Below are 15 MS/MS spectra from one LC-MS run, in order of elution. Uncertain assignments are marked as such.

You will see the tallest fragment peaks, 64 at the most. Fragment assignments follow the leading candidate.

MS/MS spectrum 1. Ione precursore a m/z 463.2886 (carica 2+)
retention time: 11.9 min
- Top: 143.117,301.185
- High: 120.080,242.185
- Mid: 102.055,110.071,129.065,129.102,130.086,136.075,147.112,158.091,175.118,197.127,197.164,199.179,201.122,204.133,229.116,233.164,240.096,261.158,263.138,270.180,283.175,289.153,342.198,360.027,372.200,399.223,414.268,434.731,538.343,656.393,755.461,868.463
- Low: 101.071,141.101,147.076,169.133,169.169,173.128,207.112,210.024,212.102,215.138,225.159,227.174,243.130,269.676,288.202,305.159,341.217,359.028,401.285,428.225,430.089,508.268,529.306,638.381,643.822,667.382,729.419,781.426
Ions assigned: 147.112: y1, 204.133: y2, 301.185: y3, 414.268: y4, 656.393: y6, 755.461: y7, 270.180: b2, 399.223: b3, 129.102: y1-H2O, 130.086: y1-NH3, 283.175: y3-H2O, 638.381: y6-H2O, 143.117: a1, 242.185: a2, 199.179: int(IL-CO), 201.122: int(VE-CO), 227.174: int(IL), 229.116: int(VE), 342.198: int(VEI), 102.055: imm E
Possible identities:
1) (cam)-IVEILPGK [65%]
2) (cam)-IEVILPGK [10%]
The order of two neighbouring residues is in doubt.

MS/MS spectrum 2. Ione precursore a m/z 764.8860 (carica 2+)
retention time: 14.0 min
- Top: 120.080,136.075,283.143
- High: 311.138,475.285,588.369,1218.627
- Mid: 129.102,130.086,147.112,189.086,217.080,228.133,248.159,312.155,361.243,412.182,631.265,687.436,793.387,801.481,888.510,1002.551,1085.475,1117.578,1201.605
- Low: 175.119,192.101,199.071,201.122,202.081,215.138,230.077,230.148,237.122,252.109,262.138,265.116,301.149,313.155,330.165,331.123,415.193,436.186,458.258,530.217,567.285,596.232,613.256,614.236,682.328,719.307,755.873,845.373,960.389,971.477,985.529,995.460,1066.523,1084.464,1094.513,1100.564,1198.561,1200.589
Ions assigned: 147.112: y1, 248.159: y2, 361.243: y3, 475.285: y4, 588.369: y5, 687.436: y6, 801.481: y7, 888.510: y8, 1002.551: y9, 1117.578: y10, 1218.627: y11, 311.138: b2, 412.182: b3, 129.102: y1-H2O, 130.086: y1-NH3, 230.148: y2-H2O, 458.258: y4-NH3, 985.529: y9-NH3, 1201.605: y11-NH3, 283.143: a2, 755.873: p-H2O^2+, 189.086: int(TD-CO), 199.071: int(TD-H2O), 202.081: int(NS), 215.138: int(LT), 217.080: int(TD), 228.133: int(IN), 230.077: int(DN), 237.122: int(YT-CO), 265.116: int(YT), 301.149: int(SNV), 331.123: int(TDN), 415.193: int(NSNV), 120.080: imm F, 136.075: imm Y
Possible identities:
1) FYTDNSNVINLTK [99%]
Modifications: none | Intensity explained: 85% | Source protein: Putative protein disulfide-isomerase DDB_G0275025 (DDB_G0275025, Q869Z0) | Protein positions: 22-34

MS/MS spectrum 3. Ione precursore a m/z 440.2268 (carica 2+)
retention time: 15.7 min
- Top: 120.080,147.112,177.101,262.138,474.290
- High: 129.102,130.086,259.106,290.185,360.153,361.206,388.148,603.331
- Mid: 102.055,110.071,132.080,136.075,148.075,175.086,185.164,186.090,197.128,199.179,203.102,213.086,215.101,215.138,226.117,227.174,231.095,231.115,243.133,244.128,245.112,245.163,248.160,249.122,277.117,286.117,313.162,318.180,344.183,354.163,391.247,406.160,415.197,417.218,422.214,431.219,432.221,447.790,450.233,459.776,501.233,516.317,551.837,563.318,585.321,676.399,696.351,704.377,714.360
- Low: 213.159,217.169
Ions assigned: 147.112: y1, 262.138: y2, 361.206: y3, 474.290: y4, 603.331: y5, 704.377: y6, 277.117: b2, 406.160: b3, 129.102: y1-H2O, 130.086: y1-NH3, 244.128: y2-H2O, 245.112: y2-NH3, 344.183: y3-NH3, 585.321: y5-H2O, 259.106: b2-H2O, 388.148: b3-H2O, 501.233: b4-H2O, 148.075: a1, 249.122: a2, 431.219: p-H2O^2+, 185.164: int(IV-CO), 203.102: int(TE-CO), 213.086: int(TE-H2O), 213.159: int(IV), 215.101: int(VD), 215.138: int(EI-CO), 231.095: int(TE), 243.133: int(EI), 102.055: imm E, 120.080: imm F
Possible identities:
1) (fo)-FTEIVDK [85%]
Modifications: formylation on the N-terminus | Intensity explained: 67%

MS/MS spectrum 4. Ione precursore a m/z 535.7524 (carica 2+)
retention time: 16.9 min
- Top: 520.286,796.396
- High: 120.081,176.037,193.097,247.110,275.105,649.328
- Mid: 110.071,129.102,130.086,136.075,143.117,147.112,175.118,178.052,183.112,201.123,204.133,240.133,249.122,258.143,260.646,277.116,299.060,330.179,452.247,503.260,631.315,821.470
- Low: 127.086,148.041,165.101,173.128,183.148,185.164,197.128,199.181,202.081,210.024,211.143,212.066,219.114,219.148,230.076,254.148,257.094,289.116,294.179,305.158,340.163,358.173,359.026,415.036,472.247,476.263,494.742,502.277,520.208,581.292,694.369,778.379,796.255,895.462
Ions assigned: 175.118: y1, 520.286: y4, 260.646: y4^2+, 649.328: y5, 796.396: y6, 895.462: y7, 176.037: b1, 275.105: b2, 305.158: y2-NH3, 502.277: y4-H2O, 503.260: y4-NH3, 631.315: y5-H2O, 778.379: y6-H2O, 257.094: b2-H2O, 358.173: b3-CH4SO, 148.041: a1, 247.110: a2, 249.122: int(TF), 277.116: int(FE), 120.081: imm F
Possible identities:
1) (fo)-M(ox)VFEPTFR [90%]
Modifications: formylation on the N-terminus and oxidation on M1 | Intensity explained: 64% | Source protein: Glutathione S-transferase domain-containing protein (efa1G, B0G141) | Protein positions: 171-178

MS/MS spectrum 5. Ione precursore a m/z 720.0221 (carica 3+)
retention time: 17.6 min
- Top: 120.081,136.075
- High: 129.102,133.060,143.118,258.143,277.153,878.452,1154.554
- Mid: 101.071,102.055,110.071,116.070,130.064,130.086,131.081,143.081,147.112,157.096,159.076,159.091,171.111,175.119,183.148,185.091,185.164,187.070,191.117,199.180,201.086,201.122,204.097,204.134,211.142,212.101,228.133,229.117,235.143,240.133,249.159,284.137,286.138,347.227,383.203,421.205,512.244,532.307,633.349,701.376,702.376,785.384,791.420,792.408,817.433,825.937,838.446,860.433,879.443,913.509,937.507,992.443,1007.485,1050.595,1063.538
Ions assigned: 147.112: y1, 347.227: y3, 532.307: y5, 633.349: y6, 791.420: y8, 878.452: y9, 1007.485: y10, 258.143: b2, 421.205: b3, 129.102: y1-H2O, 130.086: y1-NH3, 702.376: y7-H2O, 240.133: b2-H2O, 102.055: a1, 131.081: int(SA-CO), 159.076: int(SA), 201.086: int(AE), 201.122: int(SI), 229.117: int(VE), 284.137: int(PW), 383.203: int(PWV), 512.244: int(PWVE), 101.071: imm Q, 120.081: imm F, 136.075: imm Y, 159.091: imm W
Possible identities:
1) EKYPWVEFAESASTGQSIK with an M+1 precursor [99%]
Modifications: none | Intensity explained: 52% | Source protein: Beta-ureidopropionase (pyd3, Q964D8) | Protein positions: 134-152

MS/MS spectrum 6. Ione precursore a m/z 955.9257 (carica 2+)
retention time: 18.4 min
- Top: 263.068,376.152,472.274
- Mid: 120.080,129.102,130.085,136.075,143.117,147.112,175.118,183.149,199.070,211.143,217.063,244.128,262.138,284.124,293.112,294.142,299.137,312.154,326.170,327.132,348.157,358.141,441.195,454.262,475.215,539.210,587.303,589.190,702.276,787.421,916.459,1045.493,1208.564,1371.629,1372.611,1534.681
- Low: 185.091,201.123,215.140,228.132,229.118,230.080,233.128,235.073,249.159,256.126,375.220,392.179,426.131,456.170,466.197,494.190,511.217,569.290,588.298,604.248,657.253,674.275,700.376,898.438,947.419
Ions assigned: 147.112: y1, 262.138: y2, 375.220: y3, 472.274: y4, 587.303: y5, 700.376: y6, 787.421: y7, 916.459: y8, 1045.493: y9, 1208.564: y10, 1371.629: y11, 1534.681: y12, 263.068: b2, 376.152: b3, 539.210: b4, 702.276: b5, 129.102: y1-H2O, 130.085: y1-NH3, 244.128: y2-H2O, 454.262: y4-H2O, 569.290: y5-H2O, 898.438: y8-H2O, 199.070: b2-CH4SO, 312.154: b3-CH4SO, 358.141: b3-H2O, 475.215: b4-CH4SO, 235.073: a2, 348.157: a3, 511.217: a4, 183.149: int(PL-CO), 201.123: int(SI), 211.143: int(PL), 229.118: int(DI), 293.112: int(YE), 299.137: int(YY-CO), 326.170: int(IDP), 327.132: int(YY), 392.179: int(DIY), 441.195: int(DPLD), 456.170: int(YYE), 136.075: imm Y
Possible identities:
1) M(ox)DIYYYEESIDPLDK with an M+1 precursor [99%]
Modifications: oxidation on M1 | Intensity explained: 85% | Source protein: Thioredoxin domain-containing protein (DDB_G0293378, Q54BW3) | Protein positions: 338-352

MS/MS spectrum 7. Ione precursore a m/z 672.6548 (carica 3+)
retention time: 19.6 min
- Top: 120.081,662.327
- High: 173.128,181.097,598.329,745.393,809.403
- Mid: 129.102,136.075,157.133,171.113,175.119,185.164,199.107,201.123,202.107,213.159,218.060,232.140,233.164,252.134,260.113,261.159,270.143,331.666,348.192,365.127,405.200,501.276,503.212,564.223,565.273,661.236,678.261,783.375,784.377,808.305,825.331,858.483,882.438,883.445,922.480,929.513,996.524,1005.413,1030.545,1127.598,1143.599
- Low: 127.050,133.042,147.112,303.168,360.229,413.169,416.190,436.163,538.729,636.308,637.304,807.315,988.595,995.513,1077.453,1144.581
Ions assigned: 175.119: y1, 232.140: y2, 565.273: y5, 662.327: y6, 331.666: y6^2+, 809.403: y7, 405.200: y7^2+, 922.480: y8, 218.060: b2, 365.127: b3, 436.163: b4, 564.223: b6, 678.261: b7, 825.331: b8, 501.276: y5-CH4SO, 598.329: y6-CH4SO, 745.393: y7-CH4SO, 858.483: y8-CH4SO, 929.513: y9-CH4SO, 661.236: b7-NH3, 807.315: b8-H2O, 808.305: b8-NH3, 1005.413: b10-H2O, 1077.453: b11-NH3, 133.042: a1, 171.113: int(PT-CO), 181.097: int(PT-H2O), 199.107: int(PT), 233.164: int(IF-CO), 252.134: int(PTA-H2O), 261.159: int(IF), 270.143: int(PTA), 120.081: imm F
Possible identities:
1) C(cam)GFAGANFPTAIFPSM(ox)VGR [99%]
Modifications: carbamidomethylation on C1 and oxidation on M16 | Intensity explained: 68% | Source protein: Actin-related protein 2 (arpB, O96621) | Protein positions: 18-36

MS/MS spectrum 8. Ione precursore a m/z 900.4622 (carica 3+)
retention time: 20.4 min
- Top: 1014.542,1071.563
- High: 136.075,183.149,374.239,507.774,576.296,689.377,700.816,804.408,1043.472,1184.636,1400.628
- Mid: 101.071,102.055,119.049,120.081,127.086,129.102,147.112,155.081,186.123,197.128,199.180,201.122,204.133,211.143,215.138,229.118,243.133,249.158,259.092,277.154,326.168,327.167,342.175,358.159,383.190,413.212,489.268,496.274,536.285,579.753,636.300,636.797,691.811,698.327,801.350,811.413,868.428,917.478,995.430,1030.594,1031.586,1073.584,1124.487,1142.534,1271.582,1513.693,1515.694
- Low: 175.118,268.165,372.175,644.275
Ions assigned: 147.112: y1, 204.133: y2, 374.239: y4, 489.268: y5, 576.296: y6, 689.377: y7, 804.408: y8, 917.478: y9, 1014.542: y10, 507.774: y10^2+, 1071.563: y11, 536.285: y11^2+, 1184.636: y12, 277.154: b2, 801.350: b7, 1043.472: b9, 1142.534: b10, 1271.582: b11, 636.300: b11^2+, 1400.628: b12, 700.816: b12^2+, 1513.693: b13, 129.102: y1-H2O, 186.123: y2-H2O, 691.811: b12-H2O^2+, 249.158: a2, 127.086: int(GP-CO), 155.081: int(GP), 183.149: int(PI-CO), 201.122: int(IS), 211.143: int(PI), 215.138: int(LE-CO), 229.118: int(EV), 243.133: int(LE), 259.092: int(EE), 268.165: int(IGP), 326.168: int(PID), 358.159: int(EVE), 372.175: int(EEI), 383.190: int(GPID), 102.055: imm E, 136.075: imm Y, 636.797: b11^2+ isotope
Possible identities:
1) LYSNADHLEVEEIIGPIDISDGIGK with an M+2 precursor [99%]
Modifications: none | Intensity explained: 83% | Source protein: Lysosomal alpha-mannosidase (manA, P34098) | Protein positions: 699-723

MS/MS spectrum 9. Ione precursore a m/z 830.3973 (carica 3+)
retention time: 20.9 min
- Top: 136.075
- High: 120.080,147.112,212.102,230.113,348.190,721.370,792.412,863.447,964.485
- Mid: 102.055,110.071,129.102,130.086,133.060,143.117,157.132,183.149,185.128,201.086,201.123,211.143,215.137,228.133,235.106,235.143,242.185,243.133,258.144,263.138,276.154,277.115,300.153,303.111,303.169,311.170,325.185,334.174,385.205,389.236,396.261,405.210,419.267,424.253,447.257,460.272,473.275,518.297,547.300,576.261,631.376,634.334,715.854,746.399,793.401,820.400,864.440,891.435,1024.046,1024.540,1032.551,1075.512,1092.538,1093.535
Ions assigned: 147.112: y1, 276.154: y2, 389.236: y3, 185.128: b2, 348.190: b3, 447.257: b4, 518.297: b5, 631.376: b6, 746.399: b7, 1093.535: b10, 129.102: y1-H2O, 130.086: y1-NH3, 258.144: y2-H2O, 157.132: a2, 212.102: int(AAS-H2O), 230.113: int(AAS), 300.153: int(ALD), 334.174: int(AYV), 385.205: int(SPSL), 405.210: int(AYVA), 102.055: imm E, 120.080: imm F, 136.075: imm Y
Possible identities:
1) LAYVALDFEAEM(ox)Q(deam)TAASSPSLEK with an M+1 precursor [80%]

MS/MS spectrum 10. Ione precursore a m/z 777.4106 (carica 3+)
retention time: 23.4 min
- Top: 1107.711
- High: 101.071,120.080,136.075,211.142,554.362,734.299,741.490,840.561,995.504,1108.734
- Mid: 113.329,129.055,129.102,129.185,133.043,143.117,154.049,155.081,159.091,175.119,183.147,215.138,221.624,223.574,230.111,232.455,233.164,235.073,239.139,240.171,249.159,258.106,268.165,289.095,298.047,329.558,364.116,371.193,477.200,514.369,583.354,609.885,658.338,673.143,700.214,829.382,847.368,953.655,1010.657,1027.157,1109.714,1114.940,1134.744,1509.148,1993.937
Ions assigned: 175.119: y1, 514.369: y4, 741.490: y6, 840.561: y7, 953.655: y8, 1010.657: y9, 1107.711: y10, 554.362: y10^2+, 235.073: b2, 364.116: b3, 477.200: b4, 734.299: b6, 847.368: b7, 609.885: y11-NH3^2+, 829.382: b7-H2O, 268.165: int(PGI), 371.193: int(ELQ), 101.071: imm Q, 133.043: imm C(cam)
Possible identities:
1) SM(ox)ELQELSC(cam)QPGIVNLLLLR with an M+1 precursor [80%]
2) SM(ox)ELQELSC(cam)Q(deam)PGIVNLLLLR [20%]
A deamidated peptide is hard to tell from a heavier isotope of the unmodified one.
Source protein: Tim44-like domain-containing protein (DDB_G0267644, Q55GJ5) | Protein positions: 248-267

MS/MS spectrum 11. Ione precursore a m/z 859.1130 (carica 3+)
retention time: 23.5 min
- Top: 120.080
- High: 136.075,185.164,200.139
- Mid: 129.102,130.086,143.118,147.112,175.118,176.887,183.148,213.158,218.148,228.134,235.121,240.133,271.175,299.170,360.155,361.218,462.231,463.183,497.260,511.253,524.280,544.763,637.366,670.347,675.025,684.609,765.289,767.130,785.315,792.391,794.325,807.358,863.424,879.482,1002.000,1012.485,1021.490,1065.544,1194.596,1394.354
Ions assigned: 175.118: y1, 361.218: y3, 524.280: y4, 637.366: y5, 879.482: y7, 1065.544: y9, 1194.596: y10, 1002.000: y17^2+, 213.158: b2, 185.164: a2, 200.139: int(NL-CO), 228.134: int(NL), 360.155: int(PFD), 462.231: int(SNLF), 463.183: int(FEGE), 120.080: imm F, 136.075: imm Y
Possible identities:
1) LVPFDPHLSNLFEGEEILYSVR with an M+1 precursor [90%]
Modifications: none | Intensity explained: 58%

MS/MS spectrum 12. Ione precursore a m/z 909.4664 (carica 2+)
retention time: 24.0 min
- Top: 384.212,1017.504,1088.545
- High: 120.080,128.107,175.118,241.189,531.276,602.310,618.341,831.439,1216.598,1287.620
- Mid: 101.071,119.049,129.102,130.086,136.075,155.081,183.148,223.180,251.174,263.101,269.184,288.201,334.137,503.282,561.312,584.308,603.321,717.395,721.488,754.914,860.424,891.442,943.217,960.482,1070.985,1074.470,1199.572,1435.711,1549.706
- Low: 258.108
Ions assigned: 175.118: y1, 288.201: y2, 561.312: y4, 618.341: y5, 717.395: y6, 831.439: y7, 960.482: y8, 1017.504: y9, 1088.545: y10, 1216.598: y11, 1287.620: y12, 1549.706: y14, 269.184: b2, 384.212: b3, 531.276: b4, 602.310: b5, 1199.572: y11-NH3, 251.174: b2-H2O, 584.308: b5-H2O, 128.107: a1, 241.189: a2, 503.282: a4, 258.108: int(AGE), 263.101: int(DF), 334.137: int(DFA), 101.071: imm Q, 120.080: imm F
Possible identities:
1) (ac)-LLDFAQAGENVGC(cam)LLR [85%]
Modifications: acetylation on the N-terminus and carbamidomethylation on C13 | Intensity explained: 88% | Source protein: Elongation factor Tu, mitochondrial (tufm, Q54HB2) | Protein positions: 295-310

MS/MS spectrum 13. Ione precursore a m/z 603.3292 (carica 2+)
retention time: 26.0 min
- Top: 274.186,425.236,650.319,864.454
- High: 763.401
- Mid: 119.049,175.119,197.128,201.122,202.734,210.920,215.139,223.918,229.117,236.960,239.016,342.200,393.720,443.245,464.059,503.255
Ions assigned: 175.119: y1, 274.186: y2, 503.255: y4, 650.319: y5, 763.401: y6, 864.454: y7, 229.117: b2, 342.200: b3, 443.245: b4, 425.236: b4-H2O, 201.122: a2, 197.128: int(LT-H2O), 215.139: int(LT)
Possible identities:
1) (fo)-SLLTLFNDVR [85%]
Modifications: formylation on the N-terminus | Intensity explained: 84% | Source protein: BTB domain-containing protein (DDB_G0277011, Q550W4) | Protein positions: 202-211

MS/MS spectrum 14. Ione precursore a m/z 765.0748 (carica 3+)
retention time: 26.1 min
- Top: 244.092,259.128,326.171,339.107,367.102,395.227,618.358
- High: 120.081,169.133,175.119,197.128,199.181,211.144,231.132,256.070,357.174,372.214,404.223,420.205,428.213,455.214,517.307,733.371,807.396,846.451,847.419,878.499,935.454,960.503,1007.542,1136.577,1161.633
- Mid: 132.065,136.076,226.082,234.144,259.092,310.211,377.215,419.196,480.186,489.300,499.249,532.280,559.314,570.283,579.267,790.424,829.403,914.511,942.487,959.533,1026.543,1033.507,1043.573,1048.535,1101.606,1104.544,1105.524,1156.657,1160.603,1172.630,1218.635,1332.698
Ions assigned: 175.119: y1, 404.223: y3, 517.307: y4, 618.358: y5, 878.499: y7, 1007.542: y8, 1136.577: y9, 1332.698: y11, 419.196: b4, 532.280: b5, 847.419: b8, 960.503: b9, 1218.635: y10-NH3, 197.128: b2-H2O, 829.403: b8-H2O, 942.487: b9-H2O, 310.211: int(LPV), 326.171: int(PVE), 455.214: int(PVEE), 120.081: imm F
Possible identities:
1) ITGM(ox)LLDSLPVEELFTLTQR with an M+1 precursor [99%]
Modifications: oxidation on M4 | Intensity explained: 34% | Source protein: Polyadenylate-binding protein 1-A (pabpc1A, Q54BM2) | Protein positions: 528-547

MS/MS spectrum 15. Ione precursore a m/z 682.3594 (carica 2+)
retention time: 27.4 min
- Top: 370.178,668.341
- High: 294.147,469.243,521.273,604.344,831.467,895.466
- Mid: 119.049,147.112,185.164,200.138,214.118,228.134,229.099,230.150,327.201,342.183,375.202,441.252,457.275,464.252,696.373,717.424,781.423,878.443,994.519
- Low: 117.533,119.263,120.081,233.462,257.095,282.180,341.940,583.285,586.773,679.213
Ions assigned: 147.112: y1, 294.147: y2, 464.252: y4, 521.273: y5, 668.341: y6, 781.423: y7, 895.466: y8, 257.095: b2, 370.178: b3, 469.243: b4, 583.285: b5, 696.373: b6, 230.150: y2-CH4SO, 457.275: y5-CH4SO, 604.344: y6-CH4SO, 717.424: y7-CH4SO, 831.467: y8-CH4SO, 878.443: y8-NH3, 229.099: a2, 342.183: a3, 441.252: a4, 200.138: int(NI-CO), 214.118: int(VN), 228.134: int(NI), 327.201: int(LVN), 375.202: int(NIF), 120.081: imm F
Possible identities:
1) C(pyrocam)LLVNIFGGIM(ox)K [75%]

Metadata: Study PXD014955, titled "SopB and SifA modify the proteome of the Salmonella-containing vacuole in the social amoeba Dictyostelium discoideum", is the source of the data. The study covers Dictyostelium discoideum and Salmonella enterica subsp. enterica serovar Typhimurium str. 14028S. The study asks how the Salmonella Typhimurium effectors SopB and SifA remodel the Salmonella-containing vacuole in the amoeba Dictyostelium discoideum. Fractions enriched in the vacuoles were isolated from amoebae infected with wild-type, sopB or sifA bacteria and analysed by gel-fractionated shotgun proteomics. Vacuole-enriched fractions run on NuPAGE 4-12% gel, each lane cut into 10 slices, reduced, alkylated, in-gel trypsin digestion, C18 desalting; nano-LC (EASY-nLC 1000, 15 cm C18, 30 min gradient) on Q Exactive Plus, DDA top-10 HCD. Sample conditions: fraction: gel slice 6. The protein sample was treated with trypsin for digestion. Ions fragmented via HCD.